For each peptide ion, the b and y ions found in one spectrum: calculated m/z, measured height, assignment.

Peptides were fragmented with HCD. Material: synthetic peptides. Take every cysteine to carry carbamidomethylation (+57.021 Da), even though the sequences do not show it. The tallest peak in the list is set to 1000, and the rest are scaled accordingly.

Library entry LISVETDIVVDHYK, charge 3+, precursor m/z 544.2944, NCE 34
147.11|359 <y1>
227.18|478 <b2>
310.18|201 <y2>
314.21|119 <b3>
447.24|500 <y3>
562.26|560 <y4>
661.33|722 <y5>
760.40|1000 <y6>
873.48|373 <y7>
988.51|515 <y8>
1089.56|652 <y9>
1218.60|529 <y10>

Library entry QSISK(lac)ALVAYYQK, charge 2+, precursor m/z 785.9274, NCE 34
147.11|384 <y1>
216.10|448 <b2>
275.17|433 <y2>
329.18|324 <b3>
438.23|797 <y3>
601.30|580 <y4>
672.34|780 <y5>
771.40|612 <y6>
884.49|523 <y7>
955.52|1000 <y8>
1155.64|182 <y9>
1242.67|514 <y10>
1355.76|152 <y11>

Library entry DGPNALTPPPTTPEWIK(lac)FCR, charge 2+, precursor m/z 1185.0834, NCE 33
175.12|470 <y1>
384.15|224 <b4>
455.19|1000 <b5>
568.27|337 <b6>
669.32|463 <b7>
1506.74|149 <y11>

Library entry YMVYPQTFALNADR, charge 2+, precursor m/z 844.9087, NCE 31
175.12|271 <y1>
290.15|20 <y2>
295.11|1000 <b2>
361.18|11 <y3>
394.18|395 <b3>
403.71|5 <y7²⁺>
475.23|75 <y4>
518.26|13 <y9²⁺>
557.24|23 <b4>
566.79|215 <y10²⁺>
588.31|40 <y5>
648.32|66 <y11²⁺>
654.30|2 <b5>
659.35|130 <y6>
782.35|1 <b6>
806.42|78 <y7>
907.46|165 <y8>
1030.47|10 <b8>
1035.52|82 <y9>
1132.57|890 <y10>
1295.64|164 <y11>
1328.63|3 <b11>
1394.71|92 <y12>

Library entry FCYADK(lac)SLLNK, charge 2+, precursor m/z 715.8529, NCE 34
147.11|1000 <y1>
261.16|366 <y2>
374.24|228 <y3>
487.32|176 <y4>
574.36|315 <y5>
889.50|347 <y7>
960.54|325 <y8>
1123.60|443 <y9>